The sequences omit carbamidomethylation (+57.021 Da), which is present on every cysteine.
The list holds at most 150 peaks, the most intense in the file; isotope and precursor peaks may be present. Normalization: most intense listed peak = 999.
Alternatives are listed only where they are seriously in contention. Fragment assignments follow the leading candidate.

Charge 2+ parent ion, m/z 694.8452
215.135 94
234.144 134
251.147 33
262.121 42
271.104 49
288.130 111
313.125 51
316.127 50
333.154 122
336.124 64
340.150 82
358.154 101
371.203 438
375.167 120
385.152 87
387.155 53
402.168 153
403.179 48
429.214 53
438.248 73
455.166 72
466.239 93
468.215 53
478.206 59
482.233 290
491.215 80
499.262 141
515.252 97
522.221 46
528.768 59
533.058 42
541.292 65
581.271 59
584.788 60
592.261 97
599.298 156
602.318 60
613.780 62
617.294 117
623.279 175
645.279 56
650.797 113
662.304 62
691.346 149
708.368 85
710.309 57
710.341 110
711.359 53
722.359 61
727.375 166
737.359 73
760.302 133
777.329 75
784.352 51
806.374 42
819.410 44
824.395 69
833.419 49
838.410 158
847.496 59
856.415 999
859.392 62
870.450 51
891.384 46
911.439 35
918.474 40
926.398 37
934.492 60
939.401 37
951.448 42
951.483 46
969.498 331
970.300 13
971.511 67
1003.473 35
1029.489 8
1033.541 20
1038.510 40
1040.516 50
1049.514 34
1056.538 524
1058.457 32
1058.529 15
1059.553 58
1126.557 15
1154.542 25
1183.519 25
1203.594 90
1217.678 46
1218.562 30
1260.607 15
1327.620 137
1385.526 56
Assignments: y2 at 234.144 | y3 at 371.203 | y4 at 499.262 | y6 at 727.375 | y7 at 856.415 | y8 at 969.498 | y9 at 1056.538 | y9++ at 528.768 | y10 at 1203.594 | b3 at 333.154 | y4-NH3 at 482.233 | y6-NH3 at 710.341 | y7-H2O at 838.410 | y8-H2O at 951.483 | y9-H2O at 1038.510 | b3-NH3 at 316.127 | b6-NH3 at 645.279 | IQHS internal at 466.239
Interpretation: ANFSLEDIQHSK 0.99
Formula: C60H93N17O21
Cleavages seen: 8 of 11
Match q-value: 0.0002
Neutral mass: 1387.676 Da
Order not shown by the fragments: A1-N2, D7-I8, S11-K12

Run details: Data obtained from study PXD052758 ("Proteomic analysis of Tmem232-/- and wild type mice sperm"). Species sampled: Mus musculus. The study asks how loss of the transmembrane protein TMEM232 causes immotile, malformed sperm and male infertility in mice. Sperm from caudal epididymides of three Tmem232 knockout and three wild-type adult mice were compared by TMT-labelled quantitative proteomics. Recorded for this sample: material: sperm from caudal epididymis; time: 8 weeks old; multiplexed genotypes: Tmem232 knockout and wild type. Enzyme: trypsin. These spectra were measured on timsTOF Pro. Multiply charged fragments may be listed at their singly charged m/z, since the data were charge-deconvoluted.